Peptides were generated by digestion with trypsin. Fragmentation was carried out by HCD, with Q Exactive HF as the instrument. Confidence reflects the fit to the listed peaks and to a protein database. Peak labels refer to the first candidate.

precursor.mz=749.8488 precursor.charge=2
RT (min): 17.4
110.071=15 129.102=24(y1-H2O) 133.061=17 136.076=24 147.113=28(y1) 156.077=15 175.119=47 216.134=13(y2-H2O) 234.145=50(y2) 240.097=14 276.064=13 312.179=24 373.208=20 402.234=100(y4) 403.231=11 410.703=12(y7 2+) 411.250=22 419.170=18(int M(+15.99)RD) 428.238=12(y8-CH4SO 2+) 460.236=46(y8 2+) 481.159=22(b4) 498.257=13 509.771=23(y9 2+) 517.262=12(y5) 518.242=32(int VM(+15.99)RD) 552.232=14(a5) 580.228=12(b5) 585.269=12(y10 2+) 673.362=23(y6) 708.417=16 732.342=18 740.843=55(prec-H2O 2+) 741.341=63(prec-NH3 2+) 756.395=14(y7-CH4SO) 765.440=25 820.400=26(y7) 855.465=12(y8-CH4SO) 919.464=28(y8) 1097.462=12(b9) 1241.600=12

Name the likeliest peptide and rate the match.
LTDC(+47.98)VVM(+15.99)RDPASK [90%]

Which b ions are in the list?
b4, b5 and b9.

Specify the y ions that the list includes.
y1, y2, y4, y5, y6, y7, y8, y9 and y10.

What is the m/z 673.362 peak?
mz=673.362; ion=y6; description=the last 6 residues (RDPASK), charge 1+